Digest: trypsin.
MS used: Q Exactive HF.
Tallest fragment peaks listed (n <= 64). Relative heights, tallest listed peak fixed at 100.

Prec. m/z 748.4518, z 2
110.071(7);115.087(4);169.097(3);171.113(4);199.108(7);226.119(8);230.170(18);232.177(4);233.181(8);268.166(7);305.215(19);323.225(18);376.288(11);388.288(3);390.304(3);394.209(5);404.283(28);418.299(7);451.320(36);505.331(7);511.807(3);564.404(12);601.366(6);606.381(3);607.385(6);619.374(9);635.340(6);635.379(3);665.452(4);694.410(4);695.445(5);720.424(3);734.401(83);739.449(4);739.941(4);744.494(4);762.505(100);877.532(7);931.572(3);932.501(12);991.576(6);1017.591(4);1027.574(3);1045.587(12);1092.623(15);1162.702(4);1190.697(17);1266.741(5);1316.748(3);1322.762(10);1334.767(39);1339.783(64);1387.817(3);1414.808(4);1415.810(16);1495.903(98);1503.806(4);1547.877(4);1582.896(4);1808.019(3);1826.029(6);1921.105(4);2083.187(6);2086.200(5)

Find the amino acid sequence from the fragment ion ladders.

The neutral mass of the precursor (m/z 748.4518, 2+) is 1494.889 Da.

Here is the y series, read from the C-terminus and starting from water plus a proton (19.018):
y1 451.320: +432.302 = K(+304.21)
y2 564.404: +113.084 = L/I
y3 665.452: +101.048 = T
y4 762.505: +97.053 = P
y5 877.532: +115.027 = D
y6 991.576: +114.044 = N
y7 1092.623: +101.047 = T
Subtract the last y ion from the whole peptide (MH+): 403.27 = V with the terminal +304.21

b-ion series, N-terminus onward, starting at 1.007 (a proton):
b1 404.283: +403.276 = V with the terminal +304.21
b2 505.331: +101.048 = T
b3 619.374: +114.043 = N
b4 734.401: +115.027 = D
b6 932.501: +198.100 = possibly P + T
b7 1045.587: +113.086 = L/I
From the last b ion up to MH+ less water: 432.30 = K(+304.21)

So the match is [TMTpro]-VTNDPTIK[TMTpro], and its mass works out to 1494.890 Da. The mass differences alone cannot distinguish L from I.

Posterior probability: 99%
Labelled peaks: 171.11 (int. PT-CO), 199.11 (int. PT), 305.22 (whole tag), 376.29 (a(1)), 404.28 (b(1)), 451.32 (y(1)), 505.33 (b(2)), 564.40 (y(2)), 601.37 (b(3)-H2O), 619.37 (b(3)), 665.45 (y(3)), 734.40 (b(4)), 739.45 (parent-H2O++), 739.94 (parent-NH3++), 744.49 (y(4)-H2O), 762.51 (y(4)), 877.53 (y(5)), 932.50 (b(6)), 991.58 (y(6)), 1017.59 (a(7)), 1027.57 (b(7)-H2O), 1045.59 (b(7)), 1092.62 (y(7)), 1495.90 (parent)